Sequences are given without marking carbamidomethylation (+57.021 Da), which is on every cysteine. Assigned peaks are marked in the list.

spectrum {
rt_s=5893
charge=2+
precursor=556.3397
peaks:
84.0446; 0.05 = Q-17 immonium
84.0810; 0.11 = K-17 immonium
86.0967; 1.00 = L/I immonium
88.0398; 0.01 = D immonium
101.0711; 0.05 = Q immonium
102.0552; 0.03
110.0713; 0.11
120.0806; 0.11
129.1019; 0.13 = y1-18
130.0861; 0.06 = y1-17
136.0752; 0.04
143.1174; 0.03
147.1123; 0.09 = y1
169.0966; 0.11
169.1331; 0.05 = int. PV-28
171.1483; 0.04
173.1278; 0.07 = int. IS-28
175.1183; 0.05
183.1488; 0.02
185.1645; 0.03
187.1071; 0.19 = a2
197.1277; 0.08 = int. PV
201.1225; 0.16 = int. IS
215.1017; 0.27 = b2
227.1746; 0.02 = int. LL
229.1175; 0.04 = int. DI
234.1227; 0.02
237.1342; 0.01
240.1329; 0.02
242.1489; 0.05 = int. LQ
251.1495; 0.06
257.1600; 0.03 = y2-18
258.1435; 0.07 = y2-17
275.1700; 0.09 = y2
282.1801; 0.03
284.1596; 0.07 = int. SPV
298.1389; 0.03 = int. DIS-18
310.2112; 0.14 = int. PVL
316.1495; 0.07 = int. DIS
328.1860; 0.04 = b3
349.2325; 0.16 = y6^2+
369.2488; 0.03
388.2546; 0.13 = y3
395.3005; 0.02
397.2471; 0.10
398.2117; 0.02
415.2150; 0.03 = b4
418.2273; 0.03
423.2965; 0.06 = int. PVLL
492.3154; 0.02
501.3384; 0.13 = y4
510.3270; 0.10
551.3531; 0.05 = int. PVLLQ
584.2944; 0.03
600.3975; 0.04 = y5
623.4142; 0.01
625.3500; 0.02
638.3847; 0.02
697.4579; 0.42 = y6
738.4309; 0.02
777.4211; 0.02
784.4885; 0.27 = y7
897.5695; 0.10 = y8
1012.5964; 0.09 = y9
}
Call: VDISPVLLQK (high, 99%)
Modified residues: none | Precursor error: -0.0 ppm | Intensity explained: 79% | Backbone bonds with an ion: 9 of 9 | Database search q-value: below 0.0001 | Protein: Double-strand break repair protein MRE11 (Mre11, Q61216) | Location: 162-171 | Precursor neutral mass: 1110.665 Da

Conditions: The sample was obtained from Mus musculus. The protease here was trypsin. Instrument for these spectra: Q Exactive Plus.